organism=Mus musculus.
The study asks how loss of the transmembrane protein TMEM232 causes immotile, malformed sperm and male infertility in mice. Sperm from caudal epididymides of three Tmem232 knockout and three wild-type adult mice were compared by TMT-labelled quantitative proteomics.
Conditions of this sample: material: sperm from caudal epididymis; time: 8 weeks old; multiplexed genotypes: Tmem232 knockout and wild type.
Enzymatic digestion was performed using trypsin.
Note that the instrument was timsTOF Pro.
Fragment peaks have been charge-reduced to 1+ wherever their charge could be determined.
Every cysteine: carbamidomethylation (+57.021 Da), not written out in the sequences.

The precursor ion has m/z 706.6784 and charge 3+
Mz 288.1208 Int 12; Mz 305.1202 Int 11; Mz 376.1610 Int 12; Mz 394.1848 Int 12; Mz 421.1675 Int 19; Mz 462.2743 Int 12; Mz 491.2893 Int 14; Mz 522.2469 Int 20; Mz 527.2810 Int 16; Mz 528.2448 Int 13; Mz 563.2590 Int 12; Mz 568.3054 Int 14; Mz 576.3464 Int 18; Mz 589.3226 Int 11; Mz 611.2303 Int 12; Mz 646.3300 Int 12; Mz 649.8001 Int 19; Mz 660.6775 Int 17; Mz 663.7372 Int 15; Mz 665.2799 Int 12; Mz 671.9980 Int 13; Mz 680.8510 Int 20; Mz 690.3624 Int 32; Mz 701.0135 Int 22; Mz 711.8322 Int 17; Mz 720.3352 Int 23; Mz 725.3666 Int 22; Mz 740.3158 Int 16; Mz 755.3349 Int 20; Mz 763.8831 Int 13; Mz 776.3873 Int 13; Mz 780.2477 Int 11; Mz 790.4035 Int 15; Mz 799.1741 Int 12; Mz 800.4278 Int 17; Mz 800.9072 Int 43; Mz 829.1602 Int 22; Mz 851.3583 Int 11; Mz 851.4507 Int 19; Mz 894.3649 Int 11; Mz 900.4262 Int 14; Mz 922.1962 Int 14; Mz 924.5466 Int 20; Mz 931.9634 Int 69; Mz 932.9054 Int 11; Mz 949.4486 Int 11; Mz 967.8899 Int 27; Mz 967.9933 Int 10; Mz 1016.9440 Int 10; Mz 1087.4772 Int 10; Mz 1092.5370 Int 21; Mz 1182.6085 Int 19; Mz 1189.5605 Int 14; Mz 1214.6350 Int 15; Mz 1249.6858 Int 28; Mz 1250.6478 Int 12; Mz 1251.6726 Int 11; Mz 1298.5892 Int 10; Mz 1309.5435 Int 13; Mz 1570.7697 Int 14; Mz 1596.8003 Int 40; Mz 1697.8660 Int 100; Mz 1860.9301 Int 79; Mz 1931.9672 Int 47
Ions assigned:
| m/z | ion |
|---|---|
| 462.2743 | y7++ |
| 568.3054 | y9++ +PD |
| 1249.6858 | y10 +N |
| 725.3666 | y12++ +AE |
| 1596.8003 | y13 +F |
| 1697.8660 | y14 +T |
| 1860.9301 | y15 +Y |
| 1931.9672 | y16 +A |
| 421.1675 | b4 |
| 740.3158 | b7 +TFA |
| 680.8510 | y11-H2O++ |
| 790.4035 | y13-NH3++ |
| 851.3583 | b8-H2O |
| 701.0135 | p-NH3+++ |
Candidate: DAAYTFAENPDHYIHLIK
Estimated probability: 0.99
Mods: none
Theoretical neutral mass: 2117.0218 Da
Matched intensity: 35%
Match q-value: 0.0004
Protein match: Cilia- and flagella-associated protein 206 (Cfap206, Q6PE87)
Residues: 454-471
Neutral mass: 2117.013 Da